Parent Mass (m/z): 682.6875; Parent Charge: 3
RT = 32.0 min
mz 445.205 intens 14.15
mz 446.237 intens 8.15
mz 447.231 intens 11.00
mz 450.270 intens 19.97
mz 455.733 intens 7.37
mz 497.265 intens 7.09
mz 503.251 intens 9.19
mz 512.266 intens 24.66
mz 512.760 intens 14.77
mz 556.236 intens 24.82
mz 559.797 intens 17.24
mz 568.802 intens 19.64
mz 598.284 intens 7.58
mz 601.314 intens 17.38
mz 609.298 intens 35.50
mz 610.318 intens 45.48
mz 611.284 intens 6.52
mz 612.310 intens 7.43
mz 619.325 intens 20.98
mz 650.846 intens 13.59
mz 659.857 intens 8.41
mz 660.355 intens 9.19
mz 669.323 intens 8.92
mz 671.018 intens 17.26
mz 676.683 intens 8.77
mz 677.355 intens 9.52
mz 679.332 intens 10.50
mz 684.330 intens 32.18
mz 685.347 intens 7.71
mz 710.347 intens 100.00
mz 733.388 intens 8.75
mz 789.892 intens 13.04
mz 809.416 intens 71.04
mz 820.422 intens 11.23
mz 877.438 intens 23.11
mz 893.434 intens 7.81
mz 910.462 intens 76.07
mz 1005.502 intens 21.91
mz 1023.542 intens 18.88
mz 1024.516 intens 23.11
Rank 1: EPIKPGESGQITVTYNGAGK
Posterior probability: 0.90
Modified residues: none | Molecular formula: C89H144N24O31 | Precursor mass error: -1.1 ppm | Explained intensity: 72% | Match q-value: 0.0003 | Measured neutral mass: 2045.041 Da | Residues the ladder does not order: E1-K4, P5-Q10, N16-K20
Peak identities:
y5	446.237
y6	609.298
y7	710.347
y8	809.416
y9	910.462
y9++	455.733
y10	1023.542
y16++	789.892
b11++	568.802
b12++	619.325
y9-NH3	893.434
b4-H2O	450.270
b7-H2O	733.388
b8-H2O	820.422
b9-H2O	877.438
b10-H2O	1005.502
b10-H2O++	503.251
b11-H2O++	559.797
b12-H2O++	610.318
b13-H2O++	659.857
parent-H2O+++	676.683
internal PGESGQ	556.236
b13-H2O++ iso1	660.355

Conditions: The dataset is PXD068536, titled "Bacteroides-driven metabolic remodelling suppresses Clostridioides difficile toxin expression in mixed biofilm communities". Biological source: Phocaeicola dorei CL02T00C15. Sample details: strain: CL02T00C15; medium: SAB+ broth. Proteins were proteolysed with trypsin. Run on timsTOF Pro.